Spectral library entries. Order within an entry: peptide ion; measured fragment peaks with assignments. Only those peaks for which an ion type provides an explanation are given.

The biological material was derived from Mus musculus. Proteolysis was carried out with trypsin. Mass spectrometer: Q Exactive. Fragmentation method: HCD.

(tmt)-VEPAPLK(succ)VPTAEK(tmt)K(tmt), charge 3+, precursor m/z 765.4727
230.1704 (100) intact tag
1131.7152 (85) y6
458.2816 (82) b2
566.3611 (78) y6^2
626.3717 (67) b4
329.2388 (42) b1
439.2555 (31) PLK(succ) internal
836.5089 (29) b6
301.2438 (29) a1
376.2761 (25) y1
1064.6187 (21) b7
430.2867 (17) a2
598.3762 (17) a4
733.5328 (15) y2
808.5137 (13) a6
367.2706 (13) y2^2
615.8955 (13) y7^2
1230.7841 (12) y7
933.6161 (12) y4
555.3346 (11) b3
183.1495 (11) PL-CO internal
467.3105 (10) y4^2
1163.6903 (9) b8
862.5793 (9) y3
835.0201 (8) y10^2
974.5887 (8) y13-H2O^2
756.4470 (7) PTAEK(tmt) internal
1034.6605 (6) y5
211.1447 (6) PL internal
Reliability: 90%